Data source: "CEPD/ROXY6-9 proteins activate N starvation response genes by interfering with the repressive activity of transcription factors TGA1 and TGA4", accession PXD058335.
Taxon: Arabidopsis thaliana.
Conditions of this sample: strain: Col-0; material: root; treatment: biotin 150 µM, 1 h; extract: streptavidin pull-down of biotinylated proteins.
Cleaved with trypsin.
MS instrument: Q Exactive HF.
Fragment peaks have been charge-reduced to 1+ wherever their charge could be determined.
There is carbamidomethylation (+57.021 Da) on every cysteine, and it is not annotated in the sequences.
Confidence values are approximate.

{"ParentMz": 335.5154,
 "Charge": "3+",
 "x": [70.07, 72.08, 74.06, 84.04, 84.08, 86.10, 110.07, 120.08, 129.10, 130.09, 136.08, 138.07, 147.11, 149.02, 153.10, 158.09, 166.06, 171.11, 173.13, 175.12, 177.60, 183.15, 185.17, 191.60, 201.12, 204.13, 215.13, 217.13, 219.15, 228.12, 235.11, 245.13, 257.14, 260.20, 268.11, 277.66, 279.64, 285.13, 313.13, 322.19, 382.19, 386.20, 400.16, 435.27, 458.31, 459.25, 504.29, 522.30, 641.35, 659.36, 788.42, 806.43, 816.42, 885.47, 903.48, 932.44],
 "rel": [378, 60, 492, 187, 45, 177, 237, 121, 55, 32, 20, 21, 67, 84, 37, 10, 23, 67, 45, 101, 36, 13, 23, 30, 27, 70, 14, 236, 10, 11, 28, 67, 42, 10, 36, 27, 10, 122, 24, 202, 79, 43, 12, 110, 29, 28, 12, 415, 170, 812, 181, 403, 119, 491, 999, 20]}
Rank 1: TPFHSLFR
Estimated confidence: 0.99
Not ruled out: none close
Elemental formula: C48H69N13O11
Calculated monoisotopic mass: 1003.5240 Da
Error: +0.4 ppm
Share of listed intensity explained: 83%
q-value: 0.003
Precursor neutral mass: 1003.524 Da
Marked peaks: 70.07 is immonium P, 74.06 is a1, 86.10 is immonium L/I, 110.07 is immonium H, 120.08 is immonium F, 158.09 is y1-NH3, 171.11 is a2, 173.13 is int SL-CO, 175.12 is y1, 201.12 is int SL, 217.13 is int PF-CO, 245.13 is int PF, 257.14 is int FH-CO, 285.13 is int FH, 322.19 is y2, 382.19 is int PFH, 435.27 is y3, 504.29 is y4-H2O, 522.30 is y4, 641.35 is y5-H2O, 659.36 is y5, 788.42 is y6-H2O, 806.43 is y6, 885.47 is y7-H2O, 903.48 is y7